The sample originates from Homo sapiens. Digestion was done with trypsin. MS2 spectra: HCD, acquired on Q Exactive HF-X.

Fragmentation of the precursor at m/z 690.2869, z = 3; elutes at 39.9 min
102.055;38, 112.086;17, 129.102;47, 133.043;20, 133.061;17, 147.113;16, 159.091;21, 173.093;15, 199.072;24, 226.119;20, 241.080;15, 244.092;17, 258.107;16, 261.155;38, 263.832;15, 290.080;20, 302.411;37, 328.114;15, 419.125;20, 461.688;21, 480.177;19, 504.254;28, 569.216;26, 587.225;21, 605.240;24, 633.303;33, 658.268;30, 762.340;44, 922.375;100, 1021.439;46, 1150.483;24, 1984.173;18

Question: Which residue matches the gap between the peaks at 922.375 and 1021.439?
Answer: The spacing comes out at 99.064. That corresponds to valine (V), residue mass 99.068.

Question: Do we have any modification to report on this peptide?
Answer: Yes, as follows: carbamidomethylation on C12.

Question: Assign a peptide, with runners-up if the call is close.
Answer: ESESTAADQEVC(+57.02)EEGWNK 0.99

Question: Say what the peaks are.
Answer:
- y1, 147.113
- y2, 261.155
- y4, 504.254
- y5, 633.303
- y6, 762.340
- y7, 922.375
- y7++, 461.688
- y8, 1021.439
- y9, 1150.483
- b6, 605.240
- y1-H2O, 129.102
- b2-H2O, 199.072
- b3-H2O, 328.114
- b6-H2O, 587.225
- b7-H2O, 658.268
- a1, 102.055
- int TA, 173.093
- int DQ, 244.092
- int QE, 258.107
- int C(+57.02)E, 290.080
- int C(+57.02)EE, 419.125
- imm C(cam), 133.043
- imm W, 159.091

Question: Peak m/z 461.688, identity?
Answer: The peak at m/z 461.688 is the ion y7++, which here means the last 7 residues (CEEGWNK), charge 2+.

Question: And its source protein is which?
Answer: Isoform 2 of Aggrecan core protein (ACAN, P16112-2), residues 2271 to 2288; number of other genes with the same peptide: 1.

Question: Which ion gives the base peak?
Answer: The peak at m/z 922.375 comes from y7, that is, the last 7 residues (CEEGWNK), charge 1+.